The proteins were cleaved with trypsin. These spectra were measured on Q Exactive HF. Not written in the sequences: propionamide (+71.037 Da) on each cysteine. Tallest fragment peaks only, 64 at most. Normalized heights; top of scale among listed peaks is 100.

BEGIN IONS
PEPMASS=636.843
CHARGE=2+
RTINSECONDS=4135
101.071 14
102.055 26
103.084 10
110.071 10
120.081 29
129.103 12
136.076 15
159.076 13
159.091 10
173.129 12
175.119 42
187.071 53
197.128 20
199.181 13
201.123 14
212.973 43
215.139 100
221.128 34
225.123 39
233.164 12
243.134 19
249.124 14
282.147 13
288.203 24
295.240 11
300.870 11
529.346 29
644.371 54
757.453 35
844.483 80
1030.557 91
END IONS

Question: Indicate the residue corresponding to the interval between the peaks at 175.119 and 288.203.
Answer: It works out to 113.084, which fits leucine or isoleucine (L/I) (residue mass 113.084).

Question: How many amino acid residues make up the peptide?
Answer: 11 residues.

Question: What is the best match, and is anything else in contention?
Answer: ELGESLDQILR, 0.99

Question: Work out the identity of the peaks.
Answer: y1 (175.12), y2 (288.20), y4 (529.35), y5 (644.37), y6 (757.45), y7 (844.48), y9 (1030.56), b2 (243.13), b2-H2O (225.12), b3-H2O (282.15), a1 (102.06), a2 (215.14), internal-GE-CO (159.08), internal-SL-CO (173.13), internal-GE (187.07), internal-SL (201.12), imm Q (101.07)

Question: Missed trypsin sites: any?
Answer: Zero.

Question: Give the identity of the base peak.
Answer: That peak, m/z 215.139, is a2: the first 2 residues (EL), charge 1+, minus CO.